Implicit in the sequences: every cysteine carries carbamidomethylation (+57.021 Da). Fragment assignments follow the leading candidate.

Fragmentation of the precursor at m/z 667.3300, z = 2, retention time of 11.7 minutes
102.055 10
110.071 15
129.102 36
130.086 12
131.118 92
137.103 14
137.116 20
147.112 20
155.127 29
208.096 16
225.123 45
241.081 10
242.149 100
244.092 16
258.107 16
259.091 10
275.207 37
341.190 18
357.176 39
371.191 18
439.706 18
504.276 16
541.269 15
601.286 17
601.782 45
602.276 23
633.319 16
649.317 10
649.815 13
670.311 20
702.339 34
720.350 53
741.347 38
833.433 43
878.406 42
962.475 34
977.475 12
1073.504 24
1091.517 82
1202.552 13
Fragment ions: 147.112 y1, 275.207 y2, 504.276 y4, 633.319 y5, 720.350 y6, 833.433 y7, 962.475 y8, 1091.517 y9, 242.149 b2, 371.191 b3, 129.102 y1-H2O, 130.086 y1-NH3, 702.339 y6-H2O, 1073.504 y9-H2O, 1202.552 y10-NH3, 601.286 y10-H2O++, 601.782 y10-NH3++, 225.123 b2-NH3, 241.081 EE-H2O internal, 244.092 EN internal, 258.107 QE internal, 259.091 EE internal, 102.055 immonium E
Proposed peptides:
* LQEELSENDKK selected as M+1: 0.90
Matched intensity: 62%; Cleavages seen: 8 of 10; Taxon: Homo sapiens; Measured neutral mass: 1332.645 Da (M+1 peak)

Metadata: The biological source of the sample is Homo sapiens. Conditions of this sample: strain: HEK293; material: cells; extract: total proteome; method: SILAC labelling; fraction: 05. Proteins were digested with trypsin. Method used for fragmentation: HCD.